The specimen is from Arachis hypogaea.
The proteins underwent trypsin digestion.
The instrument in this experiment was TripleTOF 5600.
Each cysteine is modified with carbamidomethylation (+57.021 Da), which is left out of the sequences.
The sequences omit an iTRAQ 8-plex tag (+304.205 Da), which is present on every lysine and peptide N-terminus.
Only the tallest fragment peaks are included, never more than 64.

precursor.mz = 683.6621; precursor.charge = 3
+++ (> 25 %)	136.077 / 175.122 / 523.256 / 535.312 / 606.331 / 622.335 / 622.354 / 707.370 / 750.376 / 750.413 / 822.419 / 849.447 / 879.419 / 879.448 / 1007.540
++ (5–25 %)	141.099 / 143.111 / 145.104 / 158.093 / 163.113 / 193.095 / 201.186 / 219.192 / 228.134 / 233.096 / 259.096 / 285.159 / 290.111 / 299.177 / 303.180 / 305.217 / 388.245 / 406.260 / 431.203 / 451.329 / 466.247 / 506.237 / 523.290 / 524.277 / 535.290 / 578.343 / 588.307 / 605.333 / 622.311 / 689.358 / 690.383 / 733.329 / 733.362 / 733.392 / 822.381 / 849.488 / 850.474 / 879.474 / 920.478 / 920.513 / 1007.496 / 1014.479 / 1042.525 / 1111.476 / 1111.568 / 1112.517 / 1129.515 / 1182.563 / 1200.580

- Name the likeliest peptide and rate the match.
  TEATDGYSAVQVGYQR
Match confidence: almost certain, 99%

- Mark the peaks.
  136.077,immonium Y
158.093,y1-NH3+
175.122,y1+
228.134,internal VQ
285.159,internal QVG
303.180,y2+
305.217,intact tag
406.260,b1+
466.247,y3+
506.237,y4-NH3+
523.256,y4+
535.312,b2+
578.343,a3+
606.331,b3+
622.335,y5+
733.362,y6-NH3+
750.376,y6+
822.381,y15++
822.419,b5+
849.447,y7+
879.448,b6+
920.478,y8+
1007.540,y9+
1042.525,b7+
1129.515,b8+
1182.563,b9-H2O+
1200.580,b9+